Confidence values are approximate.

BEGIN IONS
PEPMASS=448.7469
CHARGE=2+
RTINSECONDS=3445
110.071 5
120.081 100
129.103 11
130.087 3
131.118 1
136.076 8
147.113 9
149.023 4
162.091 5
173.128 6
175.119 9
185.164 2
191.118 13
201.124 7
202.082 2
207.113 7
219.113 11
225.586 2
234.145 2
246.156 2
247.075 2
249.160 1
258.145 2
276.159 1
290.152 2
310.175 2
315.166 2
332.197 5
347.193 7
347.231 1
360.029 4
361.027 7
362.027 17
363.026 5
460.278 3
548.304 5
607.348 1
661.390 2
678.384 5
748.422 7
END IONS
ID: FAAFIAEK, confident
Monoisotopic mass: 895.4804 Da; Backbone bonds with an ion: 6 of 7; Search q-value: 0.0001; Protein match: ToMV resistance protein Tm-1(GCR237) (Tm-1, A7M6E7); Measured neutral mass: 895.479 Da
Fragment ions: immonium F (120.081), y1-H2O (129.103), y1-NH3 (130.087), y1 (147.113), a2 (191.118), b2 (219.113), y2-H2O (258.145), y2 (276.159), b3 (290.152), internal-AFI (332.197), y3 (347.193), y4 (460.278), y5 (607.348), y6 (678.384)

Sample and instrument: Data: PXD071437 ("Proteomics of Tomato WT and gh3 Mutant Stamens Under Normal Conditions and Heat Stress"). The sample originates from Solanum lycopersicum. Stamens ground, lysed in SDT buffer, FASP tryptic digestion, nano-UPLC coupled to Q Exactive Plus orbitrap mass spectrometer. The sample: strain: Micro-Tom; material: stamens from 10 mm floral buds. Cleaved with trypsin.